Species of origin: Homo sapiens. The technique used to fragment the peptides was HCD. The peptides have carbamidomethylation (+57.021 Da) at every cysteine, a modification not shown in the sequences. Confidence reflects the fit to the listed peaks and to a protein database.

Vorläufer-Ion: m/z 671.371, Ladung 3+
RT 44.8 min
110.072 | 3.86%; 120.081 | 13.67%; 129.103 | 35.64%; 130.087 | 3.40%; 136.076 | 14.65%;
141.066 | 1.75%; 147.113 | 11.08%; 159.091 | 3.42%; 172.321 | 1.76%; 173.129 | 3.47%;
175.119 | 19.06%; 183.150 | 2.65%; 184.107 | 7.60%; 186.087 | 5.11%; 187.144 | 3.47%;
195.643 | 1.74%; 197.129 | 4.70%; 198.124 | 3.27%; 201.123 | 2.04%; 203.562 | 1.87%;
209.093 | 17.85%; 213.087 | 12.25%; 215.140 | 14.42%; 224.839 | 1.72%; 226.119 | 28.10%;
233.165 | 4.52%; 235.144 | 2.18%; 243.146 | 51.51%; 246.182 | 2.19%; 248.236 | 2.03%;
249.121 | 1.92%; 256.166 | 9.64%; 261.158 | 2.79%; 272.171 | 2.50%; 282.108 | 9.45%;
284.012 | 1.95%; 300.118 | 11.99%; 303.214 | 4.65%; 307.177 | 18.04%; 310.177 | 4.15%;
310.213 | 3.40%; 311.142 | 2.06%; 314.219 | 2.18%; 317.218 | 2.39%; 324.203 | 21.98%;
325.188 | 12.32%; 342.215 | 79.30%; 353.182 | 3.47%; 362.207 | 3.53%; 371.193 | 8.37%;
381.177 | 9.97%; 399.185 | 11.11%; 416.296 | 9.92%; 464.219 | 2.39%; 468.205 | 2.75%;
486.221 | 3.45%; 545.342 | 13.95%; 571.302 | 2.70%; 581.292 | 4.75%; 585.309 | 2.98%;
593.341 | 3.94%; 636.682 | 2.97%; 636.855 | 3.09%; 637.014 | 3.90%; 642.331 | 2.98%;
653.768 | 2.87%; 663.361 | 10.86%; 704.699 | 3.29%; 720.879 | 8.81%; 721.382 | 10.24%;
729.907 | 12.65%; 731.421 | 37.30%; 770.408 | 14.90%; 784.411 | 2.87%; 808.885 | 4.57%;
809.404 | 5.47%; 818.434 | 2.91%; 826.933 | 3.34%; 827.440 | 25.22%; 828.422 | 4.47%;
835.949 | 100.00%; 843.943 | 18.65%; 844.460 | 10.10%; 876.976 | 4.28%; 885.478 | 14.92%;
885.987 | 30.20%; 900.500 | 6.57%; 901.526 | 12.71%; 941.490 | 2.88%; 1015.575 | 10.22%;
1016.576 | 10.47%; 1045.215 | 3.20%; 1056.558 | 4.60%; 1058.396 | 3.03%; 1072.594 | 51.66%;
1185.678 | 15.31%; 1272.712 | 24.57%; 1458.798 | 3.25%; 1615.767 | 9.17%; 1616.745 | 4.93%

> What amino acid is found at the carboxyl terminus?
That is arginine (R).

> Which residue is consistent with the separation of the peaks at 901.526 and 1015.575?
Difference 114.049, in line with asparagine (N) (residue mass 114.043).

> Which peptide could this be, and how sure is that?
NKVPDSVSLGNGIWELKR [near certain]

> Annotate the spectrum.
{"imm. W": 159.091, "int(SL-28)": 173.129, "y1": 175.119, "int(VP)": 197.129, "int(SL)": 201.123, "int(PD)": 213.087, "b2-17": 226.119, "b2": 243.146, "int(PDS-18)": 282.108, "int(PDS)": 300.118, "y2": 303.214, "a3": 314.219, "b3-18": 324.203, "b3-17": 325.188, "b3": 342.215, "int(VPDS)": 399.185, "y3": 416.296, "int(PDSVS)": 486.221, "y4": 545.342, "y10(2+)": 593.341, "y11(2+)": 636.855, "y13(2+)": 729.907, "y5": 731.421, "y15-18(2+)": 826.933, "y15(2+)": 835.949, "y16-17(2+)": 876.976, "y16(2+)": 885.478, "y16(2+) M+1": 885.987, "y7": 901.526, "y8": 1015.575, "y8 M+1": 1016.576, "y9": 1072.594, "y10": 1185.678, "y11": 1272.712, "y13": 1458.798}

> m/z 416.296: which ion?
That peak, m/z 416.296, is y3: the last 3 residues (LKR), charge 1+.

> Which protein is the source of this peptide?
Cytoplasmic tyrosine-protein kinase BMX (BMX, P51813), residues 397 to 414.

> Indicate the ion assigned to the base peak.
That peak, m/z 835.949, is y15(2+): the last 15 residues (PDSVSLGNGIWELKR), charge 2+.